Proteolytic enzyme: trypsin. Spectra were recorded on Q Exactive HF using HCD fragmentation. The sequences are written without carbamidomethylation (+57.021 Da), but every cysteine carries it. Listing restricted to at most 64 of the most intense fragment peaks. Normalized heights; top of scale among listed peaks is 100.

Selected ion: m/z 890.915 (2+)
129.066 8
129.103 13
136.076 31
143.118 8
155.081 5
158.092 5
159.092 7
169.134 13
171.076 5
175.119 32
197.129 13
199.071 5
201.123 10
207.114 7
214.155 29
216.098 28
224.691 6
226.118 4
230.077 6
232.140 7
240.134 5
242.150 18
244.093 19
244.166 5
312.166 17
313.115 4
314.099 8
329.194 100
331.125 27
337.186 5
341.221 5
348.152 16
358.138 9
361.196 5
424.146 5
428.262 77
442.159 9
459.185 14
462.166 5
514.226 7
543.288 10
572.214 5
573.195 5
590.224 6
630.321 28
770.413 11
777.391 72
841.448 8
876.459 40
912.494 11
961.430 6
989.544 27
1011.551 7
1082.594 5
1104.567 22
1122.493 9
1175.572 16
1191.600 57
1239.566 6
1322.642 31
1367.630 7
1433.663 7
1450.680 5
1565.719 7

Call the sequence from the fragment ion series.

The precursor at m/z 890.915, charge 2+, has a neutral mass of 1779.815 Da.

Starting from water plus a proton (19.018), the y series reads from the C-terminus:
y1 175.119: +156.101 = R
y2 232.140: +57.021 = G
y3 329.194: +97.054 = P
y4 428.262: +99.068 = V
y5 543.288: +115.026 = D
y6 630.321: +87.033 = S
y7 777.391: +147.070 = F
y8 876.459: +99.068 = V
y9 989.544: +113.085 = L/I
y10 1104.567: +115.023 = D
y11 1191.600: +87.033 = S
y12 1322.642: +131.042 = M
y14 1565.719: +243.077 = maybe D + Q, or E + N; order not shown
Mass difference, last y ion to MH+: 215.10 = maybe N + T, or Q + S; order not shown

The b-ion series, read from the N-terminus, with a start of 1.007 (one proton):
b2 216.098: +215.091 = maybe N + T, or Q + S; order not shown
b3 331.125: +115.027 = D
b4 459.185: +128.060 = Q
b5 590.224: +131.039 = M

Result: {215.091}DQMSDLVFSDVPGR, incomplete where a mass is shown. I and L are not distinguished.

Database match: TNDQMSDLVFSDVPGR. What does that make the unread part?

215.091 = TN (calculated 215.091)
Total: 1779.810 Da calculated, 1779.815 Da from the precursor.

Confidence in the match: 99%
Peak labels:
175.119  y1
232.140  y2
329.194  y3
428.262  y4
543.288  y5
630.321  y6
777.391  y7
876.459  y8
989.544  y9
1104.567  y10
1191.600  y11
1322.642  y12
1565.719  y14
216.098  b2
331.125  b3
459.185  b4
590.224  b5
158.092  y1-NH3
312.166  y3-NH3
1433.663  y13-NH3
199.071  b2-NH3
313.115  b3-H2O
314.099  b3-NH3
442.159  b4-NH3
572.214  b5-H2O
573.195  b5-NH3
155.081  int. PG
169.134  int. VP-CO
197.129  int. VP
230.077  int. ND
244.093  int. DQ
358.138  int. NDQ
462.166  int. DQMS